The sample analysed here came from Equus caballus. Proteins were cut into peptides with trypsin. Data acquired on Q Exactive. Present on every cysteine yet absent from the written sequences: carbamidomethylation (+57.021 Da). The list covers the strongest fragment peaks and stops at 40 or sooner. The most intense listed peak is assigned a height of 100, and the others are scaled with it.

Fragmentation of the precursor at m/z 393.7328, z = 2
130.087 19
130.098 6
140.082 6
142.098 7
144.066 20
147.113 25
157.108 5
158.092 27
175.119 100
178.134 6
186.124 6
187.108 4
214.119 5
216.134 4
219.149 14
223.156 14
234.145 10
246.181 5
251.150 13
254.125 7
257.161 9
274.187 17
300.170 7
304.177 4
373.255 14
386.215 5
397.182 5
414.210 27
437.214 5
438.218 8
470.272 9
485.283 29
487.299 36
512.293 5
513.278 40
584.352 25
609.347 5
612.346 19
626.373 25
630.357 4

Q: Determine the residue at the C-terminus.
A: R, that is, arginine.

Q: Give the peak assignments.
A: 175.119 y1, 274.187 y2, 373.255 y3, 630.357 y6, 414.210 b4, 513.278 b5, 612.346 b6, 157.108 y1-H2O, 158.092 y1-NH3, 257.161 y2-NH3, 397.182 b4-NH3, 386.215 a4, 485.283 a5, 584.352 a6

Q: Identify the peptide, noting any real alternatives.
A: RAGEVVR (prob. 0.95)

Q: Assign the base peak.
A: The peak at m/z 175.119 is the ion y1, which here means the last residue (R), charge 1+.

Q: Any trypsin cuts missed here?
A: Missed cleavage count: 1; located after R1.